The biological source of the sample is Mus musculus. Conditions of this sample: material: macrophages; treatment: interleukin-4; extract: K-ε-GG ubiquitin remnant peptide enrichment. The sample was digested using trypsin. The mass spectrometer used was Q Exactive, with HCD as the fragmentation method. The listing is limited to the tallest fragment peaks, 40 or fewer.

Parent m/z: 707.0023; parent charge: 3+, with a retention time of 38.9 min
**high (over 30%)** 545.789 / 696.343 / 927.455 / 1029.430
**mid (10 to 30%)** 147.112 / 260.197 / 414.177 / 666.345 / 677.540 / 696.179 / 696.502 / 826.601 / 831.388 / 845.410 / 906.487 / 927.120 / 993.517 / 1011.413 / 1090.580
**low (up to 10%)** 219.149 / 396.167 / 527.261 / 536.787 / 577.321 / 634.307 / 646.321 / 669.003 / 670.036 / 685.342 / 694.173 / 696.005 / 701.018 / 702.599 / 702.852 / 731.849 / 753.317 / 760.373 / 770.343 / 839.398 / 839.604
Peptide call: EFHLNESGDPSSK(gg)STEIK, 0.99
Mods: a diglycine remnant of ubiquitin on K13
Molecular formula: C89H139N25O35
Matched intensity: 50%
Assignments: 147.112 [y1], 260.197 [y2], 577.321 [y5], 906.487 [y7], 993.517 [y8], 1090.580 [y9], 545.789 [y9²⁺], 414.177 [b3], 527.261 [b4], 770.343 [b6], 1029.430 [b9], 536.787 [y9-H2O²⁺], 396.167 [b3-H2O], 753.317 [b6-NH3], 1011.413 [b9-H2O]